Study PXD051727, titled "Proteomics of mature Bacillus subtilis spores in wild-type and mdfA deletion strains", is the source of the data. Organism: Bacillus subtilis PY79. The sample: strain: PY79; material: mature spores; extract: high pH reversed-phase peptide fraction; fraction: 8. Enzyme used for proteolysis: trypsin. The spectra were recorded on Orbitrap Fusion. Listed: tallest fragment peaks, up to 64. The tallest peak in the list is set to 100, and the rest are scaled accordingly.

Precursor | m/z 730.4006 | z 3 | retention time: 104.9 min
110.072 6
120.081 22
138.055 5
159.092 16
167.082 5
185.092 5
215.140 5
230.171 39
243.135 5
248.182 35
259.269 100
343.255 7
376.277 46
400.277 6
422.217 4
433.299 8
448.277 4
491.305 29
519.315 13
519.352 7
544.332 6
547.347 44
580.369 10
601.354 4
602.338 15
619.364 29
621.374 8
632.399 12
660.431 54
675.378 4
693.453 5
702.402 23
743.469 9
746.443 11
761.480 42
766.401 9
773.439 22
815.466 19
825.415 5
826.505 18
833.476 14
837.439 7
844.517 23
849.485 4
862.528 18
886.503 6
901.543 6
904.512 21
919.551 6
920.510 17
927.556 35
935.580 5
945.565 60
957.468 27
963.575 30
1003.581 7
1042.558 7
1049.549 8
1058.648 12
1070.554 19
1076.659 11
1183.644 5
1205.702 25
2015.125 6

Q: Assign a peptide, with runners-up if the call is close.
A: (+229.16)-LGFITTTLEFAM(+15.99)QDK(+229.16), probability 0.99

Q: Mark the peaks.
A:
| m/z | ion |
|---|---|
| 945.565 | b(7)-H2O |
| 660.431 | b(4) |
| 376.277 | y(1) |
| 547.347 | b(3) |
| 761.480 | b(5) |
| 230.171 | cleaved tag |
| 963.575 | b(7) |
| 491.305 | y(2) |
| 619.364 | y(3) |
| 1205.702 | b(9) |
| 844.517 | b(6)-H2O |
| 702.402 | y(4)-CH4SO |
| 773.439 | y(5)-CH4SO |
| 120.081 | Imm-F |
| 862.528 | b(6) |
| 920.510 | y(6)-CH4SO |
| 602.338 | y(3)-NH3 |
| 1058.648 | b(8)-H2O |
| 1076.659 | b(8) |
| 766.401 | y(4) |
| 743.469 | b(5)-H2O |
| 1049.549 | y(7)-CH4SO |
| 837.439 | y(5) |
| 519.352 | a(3) |
| 343.255 | b(1) |
| 400.277 | b(2) |
| 935.580 | a(7) |
| 243.135 | LE internal |
| 215.140 | IT internal |
| 601.354 | y(3)-H2O |